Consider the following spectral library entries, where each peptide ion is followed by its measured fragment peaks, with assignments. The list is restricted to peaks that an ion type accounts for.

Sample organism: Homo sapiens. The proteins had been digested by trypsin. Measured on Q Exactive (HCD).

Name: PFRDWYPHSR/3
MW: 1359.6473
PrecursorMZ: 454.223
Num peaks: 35
110.071 12 imm H
112.087 2 imm R-NH3
120.081 7 imm F
136.076 54 imm Y
159.091 14 imm W
175.119 12 y1
200.109 8 y3(2+)
207.124 3 internal-PH-CO
217.134 3 a2
235.119 14 internal-PH
239.630 3 y4-H2O(2+)
248.635 27 y4(2+)
258.632 8 b4(2+)
262.151 15 y2
322.153 3 internal-PHS
351.671 11 b5(2+)
382.182 4 y3-NH3
399.209 29 y3
401.230 3 b3
419.205 53 internal-FRD
433.202 3 b6(2+)
478.253 4 y4-H2O
479.235 6 y4-NH3
496.262 100 y4
499.229 2 b4-NH3
516.256 32 b4
558.769 2 y8(2+)
605.283 4 internal-FRDW
632.303 19 y9(2+)
659.324 5 y5
674.338 14 a5
702.334 30 b5
837.402 17 a6
845.402 3 y6
865.397 19 b6
How sure: near certain

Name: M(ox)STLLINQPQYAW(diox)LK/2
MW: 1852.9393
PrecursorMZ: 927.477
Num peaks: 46
129.102 6 y1-H2O
147.113 5 y1
207.080 4 a2
215.139 7 internal-TL
217.064 10 b2-H2O
226.119 5 internal-QP
227.175 4 internal-LL
235.075 38 b2
243.109 4 internal-NQ
260.197 4 y2
310.212 4 internal-TLL-H2O
318.112 37 b3-H2O
328.223 5 internal-TLL
336.122 18 b3
389.182 5 internal-PQY
403.200 7 internal-AW(diox)L
415.255 5 internal-STLL
421.211 7 a4
431.196 29 b4-H2O
449.206 19 b4
453.177 4 internal-YAW(diox)
460.218 6 internal-PQYA
461.240 8 y3-NH3
478.266 11 y3
498.294 5 b5-CH4SO
534.295 10 a5
544.279 12 b5-H2O
549.302 17 y4
562.290 16 b5
611.374 3 b6-CH4SO
657.364 4 b6-H2O
675.373 4 b6
678.287 10 internal-PQYAW(diox)
712.366 19 y5
791.371 8 internal-PQYAW(diox)L
840.424 4 y6
917.477 4 b8
937.476 100 y7
1048.510 20 y8-NH3
1065.534 8 y8
1162.552 8 y9-NH3
1179.578 60 y9
1275.636 6 y10-NH3
1292.662 47 y10
1405.746 28 y11
1518.830 9 y12
How sure: very likely

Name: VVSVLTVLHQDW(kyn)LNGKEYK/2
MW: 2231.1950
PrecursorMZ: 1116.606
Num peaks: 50
129.102 22 y1-H2O
171.149 32 a2
187.108 10 internal-VS
199.144 35 b2
268.165 48 b3-H2O
286.176 49 b3
300.191 10 internal-SVL
310.176 28 y2
357.249 13 a4
367.233 49 b4-H2O
385.244 22 b4
399.260 18 internal-VSVL
421.208 24 y3-H2O
439.219 20 y3
498.328 16 b5
581.365 55 b6-H2O
599.375 18 b6
624.334 38 y5
680.433 42 b7-H2O
698.444 10 b7
738.376 29 y6
793.513 10 b8-H2O
851.462 15 y7
867.942 15 y14(2+)
868.441 20 y14(2+) M+1
924.484 14 y15(2+)
948.592 20 b9
953.511 13 b17-NH3(2+)
962.018 23 b17(2+)
1017.534 20 y17(2+)
1024.507 13 y8-NH3
1041.535 36 y8
1076.643 18 b10
1107.599 20 precursor-H2O(2+)
1108.095 56 precursor-NH3(2+)
1156.561 32 y9
1191.674 24 b11
1267.594 22 y10-NH3
1284.620 42 y10
1381.748 15 b12
1404.661 17 y11-NH3
1421.678 100 y11
1494.831 18 b13
1517.746 12 y12-NH3
1534.763 70 y12
1608.875 13 b14
1609.865 18 b14 M+1
1633.832 26 y13
1734.879 35 y14
1847.965 16 y15
How sure: very likely

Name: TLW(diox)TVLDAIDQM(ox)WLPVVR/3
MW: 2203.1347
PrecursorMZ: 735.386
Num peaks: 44
101.071 5 imm Q
159.092 22 imm W
175.119 17 y1
187.144 31 a2
197.129 4 b2-H2O
201.123 3 internal-TV
215.139 11 b2
229.119 5 internal-LD
235.658 4 y4(2+)
244.093 8 internal-DQ
257.160 3 y2-NH3
274.187 5 y2
296.197 3 internal-PVV
300.155 7 internal-LDA
302.113 6 internal-W(diox)T-H2O
320.124 5 internal-W(diox)T
332.160 3 internal-LW(diox)
373.255 3 y3
391.128 6 internal-DQM(ox)
401.181 3 internal-W(diox)TV-H2O
419.191 4 internal-W(diox)TV
433.208 9 b3
453.281 7 y4-NH3
470.308 100 y4
516.245 9 b4-H2O
534.255 6 b4
583.392 29 y5
615.313 11 b5-H2O
633.323 6 b5
728.397 3 b6-H2O
746.410 3 b6
769.470 49 y6
843.426 3 b7-H2O
852.510 12 y7-CH4SO
861.435 6 b7
914.461 7 b8-H2O
916.507 12 y7
932.470 7 b8
980.568 6 y8-CH4SO
1027.541 4 b9-H2O
1044.566 5 y8
1095.593 12 y9-CH4SO
1142.562 2 b10-H2O
1159.592 10 y9
How sure: very likely